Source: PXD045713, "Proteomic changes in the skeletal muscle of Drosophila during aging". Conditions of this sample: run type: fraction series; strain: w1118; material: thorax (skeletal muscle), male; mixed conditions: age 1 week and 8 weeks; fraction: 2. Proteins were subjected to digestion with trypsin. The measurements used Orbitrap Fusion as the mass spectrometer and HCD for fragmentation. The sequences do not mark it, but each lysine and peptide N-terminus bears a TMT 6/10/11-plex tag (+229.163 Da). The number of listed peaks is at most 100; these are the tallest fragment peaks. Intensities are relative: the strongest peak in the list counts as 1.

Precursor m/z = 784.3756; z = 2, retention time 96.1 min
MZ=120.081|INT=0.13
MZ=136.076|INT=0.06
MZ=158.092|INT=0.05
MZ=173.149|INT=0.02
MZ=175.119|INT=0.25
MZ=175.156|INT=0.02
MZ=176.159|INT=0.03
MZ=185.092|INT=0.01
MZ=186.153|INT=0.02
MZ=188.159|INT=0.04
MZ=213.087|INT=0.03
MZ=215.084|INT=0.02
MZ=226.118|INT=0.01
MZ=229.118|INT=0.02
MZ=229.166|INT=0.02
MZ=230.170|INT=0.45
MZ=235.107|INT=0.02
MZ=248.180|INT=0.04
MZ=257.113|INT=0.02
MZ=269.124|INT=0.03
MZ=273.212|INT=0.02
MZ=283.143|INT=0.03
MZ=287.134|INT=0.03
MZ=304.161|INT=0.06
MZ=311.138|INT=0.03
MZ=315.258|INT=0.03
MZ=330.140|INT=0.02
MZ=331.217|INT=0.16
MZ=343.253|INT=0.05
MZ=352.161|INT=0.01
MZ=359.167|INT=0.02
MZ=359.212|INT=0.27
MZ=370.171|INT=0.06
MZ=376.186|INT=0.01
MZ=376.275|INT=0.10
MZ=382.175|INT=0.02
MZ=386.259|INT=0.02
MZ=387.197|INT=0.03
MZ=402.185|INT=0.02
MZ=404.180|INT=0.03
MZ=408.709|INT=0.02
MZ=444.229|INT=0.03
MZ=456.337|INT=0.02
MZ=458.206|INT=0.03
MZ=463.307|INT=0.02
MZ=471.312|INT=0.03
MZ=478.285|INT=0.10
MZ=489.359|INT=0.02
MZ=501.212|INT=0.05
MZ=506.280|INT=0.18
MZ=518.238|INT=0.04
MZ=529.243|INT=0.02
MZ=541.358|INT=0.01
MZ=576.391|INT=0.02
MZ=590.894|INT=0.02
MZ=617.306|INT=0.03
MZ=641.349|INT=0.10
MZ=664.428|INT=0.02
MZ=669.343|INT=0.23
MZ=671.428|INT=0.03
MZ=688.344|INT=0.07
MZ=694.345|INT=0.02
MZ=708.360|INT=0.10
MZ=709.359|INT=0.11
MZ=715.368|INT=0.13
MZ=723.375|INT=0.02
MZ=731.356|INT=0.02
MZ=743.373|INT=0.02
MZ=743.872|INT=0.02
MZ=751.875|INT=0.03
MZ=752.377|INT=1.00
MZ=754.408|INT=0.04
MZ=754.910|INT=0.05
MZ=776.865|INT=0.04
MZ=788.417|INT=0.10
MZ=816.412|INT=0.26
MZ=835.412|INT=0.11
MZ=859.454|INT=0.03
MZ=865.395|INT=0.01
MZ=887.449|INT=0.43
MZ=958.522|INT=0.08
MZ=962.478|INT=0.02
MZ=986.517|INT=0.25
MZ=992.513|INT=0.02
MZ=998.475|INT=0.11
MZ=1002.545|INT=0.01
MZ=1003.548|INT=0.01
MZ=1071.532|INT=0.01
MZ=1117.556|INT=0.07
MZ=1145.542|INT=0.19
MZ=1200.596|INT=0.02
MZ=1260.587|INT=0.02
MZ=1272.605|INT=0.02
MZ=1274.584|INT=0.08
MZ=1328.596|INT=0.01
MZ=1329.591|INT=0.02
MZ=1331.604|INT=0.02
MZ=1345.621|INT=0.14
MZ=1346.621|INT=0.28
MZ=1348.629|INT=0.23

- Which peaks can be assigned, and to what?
  175.12 -> y1 +R, 304.16 -> y2 +E, 359.21 -> b1 +E, 506.28 -> b2 +F, 669.34 -> b3 +Y, 816.41 -> b4 +F, 887.45 -> b5 +A, 986.52 -> b6 +V, 1117.56 -> b7 +M, 158.09 -> y1-NH3, 287.13 -> y2-NH3, 387.20 -> y3-CH4SO, 518.24 -> y4-CH4SO, 617.31 -> y5-CH4SO, 688.34 -> y6-CH4SO, 835.41 -> y7-CH4SO, 998.48 -> y8-CH4SO, 1145.54 -> y9-CH4SO, 1200.60 -> b8-CH4SO, 331.22 -> a1, 478.29 -> a2, 641.35 -> a3, 788.42 -> a4, 859.45 -> a5, 958.52 -> a6, 752.38 -> prec-CH4SO 2+, 382.18 -> internal-YFA, 458.21 -> internal-FYF, 529.24 -> internal-FYFA, 120.08 -> imm F, 136.08 -> imm Y, 230.17 -> cleaved tag

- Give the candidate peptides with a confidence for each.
  EFYFAVMM(+15.99)ER
Confidence: very likely
Could also be: EFYFAVM(+15.99)MER, long shot

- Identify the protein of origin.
  Succinate--CoA ligase [ADP-forming] subunit beta, mitochondrial (ScsbetaA, Q95U38), residues 151 to 160; it is shared, with other genes numbering 1.

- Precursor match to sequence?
  Against the calculated m/z of 784.3780, the error is -3.0 ppm.